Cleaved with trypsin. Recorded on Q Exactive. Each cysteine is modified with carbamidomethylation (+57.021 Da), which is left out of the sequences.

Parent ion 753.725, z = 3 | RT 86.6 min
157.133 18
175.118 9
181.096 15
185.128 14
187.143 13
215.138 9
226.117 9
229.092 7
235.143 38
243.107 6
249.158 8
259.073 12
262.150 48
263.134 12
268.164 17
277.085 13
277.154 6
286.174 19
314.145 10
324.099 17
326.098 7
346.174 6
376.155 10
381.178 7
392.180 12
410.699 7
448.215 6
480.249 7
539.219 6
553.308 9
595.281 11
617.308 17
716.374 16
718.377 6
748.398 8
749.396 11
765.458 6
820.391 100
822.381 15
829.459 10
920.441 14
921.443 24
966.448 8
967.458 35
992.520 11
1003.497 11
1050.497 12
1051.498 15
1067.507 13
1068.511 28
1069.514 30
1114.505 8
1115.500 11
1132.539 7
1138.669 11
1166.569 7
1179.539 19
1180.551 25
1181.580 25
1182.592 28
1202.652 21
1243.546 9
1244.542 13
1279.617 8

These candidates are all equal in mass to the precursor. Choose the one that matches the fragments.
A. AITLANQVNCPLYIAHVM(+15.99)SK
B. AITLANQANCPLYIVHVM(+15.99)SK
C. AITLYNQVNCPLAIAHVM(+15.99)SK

Which one? B, AITLANQANCPLYIVHVM(+15.99)SK. The counts of b and y ions that match are 6 for A, 10 for B and 5 for C.

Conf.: 99%
Annotated peaks: a2 157.133; b2 185.128; b3-H2O 268.164; b3 286.174; y3 381.178; y4 480.249; y9²⁺ 553.308; y5 617.308; y6 716.374; y7-CH4SO 765.458; y7 829.459; y8 992.520; y10 1202.652
Probably mixed in: YVEM(+15.99)FPQFADSR (2+, m/z 753.34): y1 175.118; y2 262.150; b3 392.180; y4 448.215; b4 539.219; y5 595.281; y7 820.391; y8 967.458